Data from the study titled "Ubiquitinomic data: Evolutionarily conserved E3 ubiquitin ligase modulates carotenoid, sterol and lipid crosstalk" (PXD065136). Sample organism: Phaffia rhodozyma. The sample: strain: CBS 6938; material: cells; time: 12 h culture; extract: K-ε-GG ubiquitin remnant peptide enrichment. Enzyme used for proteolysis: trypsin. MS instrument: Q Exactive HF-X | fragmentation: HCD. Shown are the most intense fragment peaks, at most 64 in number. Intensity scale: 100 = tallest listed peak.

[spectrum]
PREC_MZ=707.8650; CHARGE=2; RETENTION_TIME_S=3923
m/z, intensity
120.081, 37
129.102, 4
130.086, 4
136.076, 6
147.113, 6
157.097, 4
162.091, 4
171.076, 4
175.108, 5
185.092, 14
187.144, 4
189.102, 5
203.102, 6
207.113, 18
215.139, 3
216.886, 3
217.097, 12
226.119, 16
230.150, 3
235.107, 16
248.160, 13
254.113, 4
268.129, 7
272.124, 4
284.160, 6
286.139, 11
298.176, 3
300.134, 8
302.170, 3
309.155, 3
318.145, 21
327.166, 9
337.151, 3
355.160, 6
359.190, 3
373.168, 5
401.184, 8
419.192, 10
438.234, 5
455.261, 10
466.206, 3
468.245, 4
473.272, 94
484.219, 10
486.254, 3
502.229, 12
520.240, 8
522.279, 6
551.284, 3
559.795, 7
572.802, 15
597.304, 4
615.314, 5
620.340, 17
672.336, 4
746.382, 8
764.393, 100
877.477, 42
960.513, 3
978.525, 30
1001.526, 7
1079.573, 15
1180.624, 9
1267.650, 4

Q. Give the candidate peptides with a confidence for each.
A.
1) FSTTTIGSFPQTK	almost certain

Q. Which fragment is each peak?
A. 147.113 is y1, 248.160 is y2, 473.272 is y4, 620.340 is y5, 764.393 is y7, 877.477 is y8, 978.525 is y9, 1079.573 is y10, 1180.624 is y11, 1267.650 is y12, 235.107 is b2, 129.102 is y1-H2O, 130.086 is y1-NH3, 230.150 is y2-H2O, 359.190 is y3-NH3, 455.261 is y4-H2O, 746.382 is y7-H2O, 960.513 is y9-H2O, 217.097 is b2-H2O, 318.145 is b3-H2O, 419.192 is b4-H2O, 520.240 is b5-H2O, 207.113 is a2, 175.108 is int. TT-CO, 185.092 is int. TT-H2O, 187.144 is int. TI-CO, 203.102 is int. TT, 215.139 is int. TI, 226.119 is int. PQ, 309.155 is int. PQT-H2O, 327.166 is int. PQT, 120.081 is F immonium

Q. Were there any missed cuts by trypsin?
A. It has none.

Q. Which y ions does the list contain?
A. y1, y2, y4, y5, y7, y8, y9, y10, y11 and y12.

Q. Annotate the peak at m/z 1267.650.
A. m/z 1267.650 = y12; the last 12 residues (STTTIGSFPQTK), charge 1+.